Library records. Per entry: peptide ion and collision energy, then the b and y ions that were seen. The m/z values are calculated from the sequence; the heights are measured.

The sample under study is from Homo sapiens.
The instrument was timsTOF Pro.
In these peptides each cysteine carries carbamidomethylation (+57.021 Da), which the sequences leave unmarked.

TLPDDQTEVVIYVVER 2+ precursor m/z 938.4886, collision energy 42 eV
304.16 48 y2
403.23 33 y3
427.22 50 b4
502.30 48 y4
542.25 58 b5
665.36 69 y5
670.30 68 b6
771.35 63 b7
778.45 49 y6
877.51 46 y7
976.58 27 y8
1105.63 100 y9
1206.67 48 y10
1334.73 29 y11
1374.68 18 b12
1449.76 28 y12
1661.84 21 y14

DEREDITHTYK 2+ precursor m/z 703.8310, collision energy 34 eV
310.18 34 y2
401.18 57 b3
411.22 100 y3
530.22 19 b4
548.28 51 y4
645.25 45 b5
649.33 52 y5
758.33 81 b6
762.41 79 y6
859.38 36 b7
877.44 48 y7
996.44 31 b8
1006.48 39 y8
1097.49 53 b9

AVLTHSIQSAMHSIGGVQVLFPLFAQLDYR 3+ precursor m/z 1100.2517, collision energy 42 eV
1015.55 100 b20^2+
1089.08 19 b21^2+
1122.59 71 y9
1146.10 37 y20^2+
1225.14 86 y22^2+
1269.66 39 y10
1382.75 38 y11
1481.82 62 y12

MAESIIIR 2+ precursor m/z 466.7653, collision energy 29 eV
288.20 83 y2
401.29 45 y3
514.37 70 y4
601.40 100 y5
758.41 46 b7

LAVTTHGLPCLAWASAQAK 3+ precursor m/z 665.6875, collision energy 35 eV
284.20 11 b3
445.76 85 b9^2+
473.26 21 y9^2+
504.28 79 y5
525.77 54 b10^2+
575.31 31 y6
582.32 25 b11^2+
601.80 28 y11^2+
623.35 35 b6
680.37 38 b7
710.87 13 b13^2+
761.39 93 y7
793.46 100 b8
832.43 63 y8
856.43 40 y16^2+
890.51 38 b9
905.97 57 y17^2+
941.49 74 y18^2+
1050.54 43 b10
1105.55 28 y10
1163.62 20 b11
1202.60 30 y11
1234.66 4 b12

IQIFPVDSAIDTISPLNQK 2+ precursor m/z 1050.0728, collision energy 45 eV
242.15 42 b2
275.17 48 y2
355.23 75 b3
389.21 68 y3
502.30 78 y4
502.30 46 b4
599.35 86 y5
599.36 100 b5
686.38 61 y6
698.42 15 b6
799.47 60 y7
813.45 16 b7
900.48 7 b8
900.51 22 y8
971.52 42 b9
1015.54 39 y9
1084.60 42 b10
1128.63 39 y10
1199.63 34 b11
1199.66 38 y11
1286.70 36 y12
1300.68 24 b12
1401.72 45 y13
1413.76 39 b13
1597.84 26 y15
1597.85 32 b15

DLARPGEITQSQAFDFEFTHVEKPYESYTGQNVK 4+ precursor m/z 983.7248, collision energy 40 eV
456.26 37 b4
584.80 85 b11^2+
643.31 85 y11^2+
646.35 38 y6
648.83 44 b12^2+
684.35 100 b13^2+
707.35 70 y12^2+
739.37 62 b7
852.46 30 b8
896.45 36 y8
953.45 44 b17^2+
953.51 68 b9
1025.49 42 y9
1081.56 35 b10
1152.05 81 y19^2+
1168.60 58 b11
1283.10 50 y21^2+
1285.61 38 y11
1296.65 40 b12
1318.62 85 y22^2+
1324.14 40 b23^2+
1542.74 38 y13

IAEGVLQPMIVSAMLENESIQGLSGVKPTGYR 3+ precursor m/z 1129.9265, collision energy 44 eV
371.19 41 b4
470.26 79 b5
583.34 57 b6
593.30 46 y5
711.40 54 b7
877.49 27 y8
964.52 21 y9
1119.07 60 y21^2+
1225.14 34 y23^2+
1290.66 100 y24^2+
1339.19 41 y25^2+
1459.76 26 y27^2+

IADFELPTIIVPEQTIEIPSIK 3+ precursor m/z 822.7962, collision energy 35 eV
300.16 57 b3
347.23 5 y3
444.28 80 y4
450.77 63 y8^2+
557.37 40 y5
576.27 82 b5
627.85 100 y11^2+
677.38 38 y12^2+
686.41 49 y6
689.35 70 b6
786.40 43 b7
799.49 36 y7
887.45 57 b8
900.54 49 y8
1000.53 61 b9
1028.60 75 y9
1113.62 30 b10
1157.64 27 y10
1212.69 27 b11
1254.69 46 y11
1353.76 25 y12
1466.85 21 y13

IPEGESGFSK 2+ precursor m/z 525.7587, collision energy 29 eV
438.23 51 y4
525.27 93 y5
526.25 84 b5
654.31 41 y6
711.33 100 y7
840.37 83 y8
904.40 49 b9
937.43 41 y9

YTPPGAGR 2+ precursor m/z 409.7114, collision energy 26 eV
360.20 62 y4
457.25 93 y5
516.25 53 b5
554.30 49 y6
587.28 100 b6
655.35 56 y7

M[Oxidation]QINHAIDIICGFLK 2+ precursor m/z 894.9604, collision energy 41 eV
276.10 86 b2
503.23 24 b4
624.32 88 y5
640.29 96 b5
711.32 100 b6
737.40 71 y6
850.49 47 y7
939.44 41 b8
965.51 82 y8
1052.52 48 b9
1078.60 23 y9
1149.63 47 y10
1165.60 35 b10
1325.63 54 b11
1400.74 64 y12

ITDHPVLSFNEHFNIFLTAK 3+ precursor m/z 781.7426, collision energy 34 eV
319.20 88 y3
330.17 52 b3
467.22 79 b4
579.35 90 y5
663.35 46 b6
692.43 77 y6
695.84 84 b12^2+
776.43 36 b7
806.48 73 y7
826.40 55 b14^2+
840.94 66 y14^2+
882.94 73 b15^2+
939.00 100 y16^2+
953.55 48 y8
956.47 51 b16^2+
1013.02 88 b17^2+
1090.60 41 y9
1115.57 63 y19^2+
1124.57 35 b10
1253.62 40 b11
1333.69 51 y11

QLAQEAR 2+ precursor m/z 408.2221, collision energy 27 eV
246.16 14 y2
375.20 28 y3
503.26 47 y4
574.29 100 y5
641.33 18 b6
687.38 32 y6